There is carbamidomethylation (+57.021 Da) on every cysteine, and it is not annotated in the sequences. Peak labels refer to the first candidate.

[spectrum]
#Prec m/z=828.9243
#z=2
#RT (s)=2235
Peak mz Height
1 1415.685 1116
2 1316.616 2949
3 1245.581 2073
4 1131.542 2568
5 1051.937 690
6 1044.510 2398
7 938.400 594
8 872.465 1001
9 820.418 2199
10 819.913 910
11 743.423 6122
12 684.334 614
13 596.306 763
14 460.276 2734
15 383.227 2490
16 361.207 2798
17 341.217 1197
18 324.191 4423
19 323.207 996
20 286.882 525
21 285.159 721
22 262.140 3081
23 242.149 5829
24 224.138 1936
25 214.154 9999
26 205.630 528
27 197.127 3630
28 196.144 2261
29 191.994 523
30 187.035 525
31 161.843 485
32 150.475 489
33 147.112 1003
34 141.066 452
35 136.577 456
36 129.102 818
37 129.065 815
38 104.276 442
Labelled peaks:
m/z 147.112: y1 +K
m/z 262.140: y2 +D
m/z 361.207: y3 +V
m/z 460.276: y4 +V
m/z 743.423: y7 +PSV
m/z 872.465: y8 +E
m/z 1044.510: y10 +GD
m/z 1131.542: y11 +S
m/z 1245.581: y12 +N
m/z 1316.616: y13 +A
m/z 1415.685: y14 +V
m/z 242.149: b2 +QI
m/z 341.217: b3 +V
m/z 129.102: y1-H2O
m/z 224.138: b2-H2O
m/z 323.207: b3-H2O
m/z 324.191: b3-NH3
m/z 596.306: b6-NH3
m/z 214.154: a2
m/z 819.913: prec-H2O++
m/z 820.418: prec-NH3++
m/z 383.227: int(PSVV)
Rank 1: QIVANSGDEPSVVVDK [99%]
Modified residues: none; Elemental formula: C70H117N19O27; Calculated mass: 1655.8366 Da; Mass error: -1.6 ppm; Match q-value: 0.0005; Order not fixed by the main ion series: Q1-I2, G7-D8, P10-V12

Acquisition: Proteins were digested with trypsin. Measurements were performed with Q Exactive as the instrument.